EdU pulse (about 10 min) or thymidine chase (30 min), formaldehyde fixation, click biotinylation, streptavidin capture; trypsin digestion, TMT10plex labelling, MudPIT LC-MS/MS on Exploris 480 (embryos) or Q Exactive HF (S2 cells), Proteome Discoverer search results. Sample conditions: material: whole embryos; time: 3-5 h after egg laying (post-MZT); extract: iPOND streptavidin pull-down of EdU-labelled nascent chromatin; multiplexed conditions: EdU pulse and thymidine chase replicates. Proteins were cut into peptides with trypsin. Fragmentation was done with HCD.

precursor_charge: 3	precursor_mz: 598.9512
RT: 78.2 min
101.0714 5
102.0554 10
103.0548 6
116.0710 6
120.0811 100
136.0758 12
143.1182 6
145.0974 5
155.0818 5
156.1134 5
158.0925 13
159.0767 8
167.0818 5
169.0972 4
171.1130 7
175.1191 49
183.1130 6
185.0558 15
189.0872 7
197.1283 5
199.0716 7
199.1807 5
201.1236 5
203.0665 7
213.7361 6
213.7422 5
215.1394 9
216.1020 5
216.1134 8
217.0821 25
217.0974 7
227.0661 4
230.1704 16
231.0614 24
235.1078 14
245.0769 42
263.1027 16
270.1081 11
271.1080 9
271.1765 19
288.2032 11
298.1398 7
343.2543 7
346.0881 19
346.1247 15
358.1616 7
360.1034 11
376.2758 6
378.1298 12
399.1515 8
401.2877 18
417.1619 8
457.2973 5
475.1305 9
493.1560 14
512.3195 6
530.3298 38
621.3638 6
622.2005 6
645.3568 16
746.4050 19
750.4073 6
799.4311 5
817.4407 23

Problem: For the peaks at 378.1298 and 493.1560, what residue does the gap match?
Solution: The gap is 115.0262, which matches aspartate (D), residue mass 115.0269.

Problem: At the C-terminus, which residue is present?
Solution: Arginine [R].

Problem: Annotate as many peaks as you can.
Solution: 175.1191 y1 +R | 288.2032 y2 +L | 401.2877 y3 +I | 530.3298 y4 +E | 645.3568 y5 +D | 746.4050 y6 +T | 817.4407 y7 +A | 263.1027 b2 +FD | 378.1298 b3 +D | 493.1560 b4 +D | 622.2005 b5 +E | 158.0925 y1-NH3 | 271.1765 y2-NH3 | 512.3195 y4-H2O | 799.4311 y7-H2O | 235.1078 a2 | 143.1182 internal-AV-CO | 159.0767 internal-SA | 171.1130 internal-AV | 189.0872 internal-TD-CO | 199.0716 internal-TD-H2O | 203.0665 internal-DD-CO | 217.0821 internal-TD | 227.0661 internal-DE-H2O | 231.0614 internal-DD | 245.0769 internal-DE | 346.0881 internal-DDD | 346.1247 internal-TDE | 358.1616 internal-DEI | 360.1034 internal-DDE | 417.1619 internal-ATDE | 475.1305 internal-DDDE | 102.0554 immonium E | 120.0811 immonium F

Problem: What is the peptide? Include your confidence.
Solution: FDDDEVSAVATDEILR
Chance of being right: 0.99

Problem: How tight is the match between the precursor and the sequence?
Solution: With a calculated m/z of 598.9513, the error comes to -0.1 ppm.

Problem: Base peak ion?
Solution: mz=120.0811; ion=immonium F; description=the immonium ion of phenylalanine

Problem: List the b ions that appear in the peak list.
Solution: b2, b3, b4 and b5.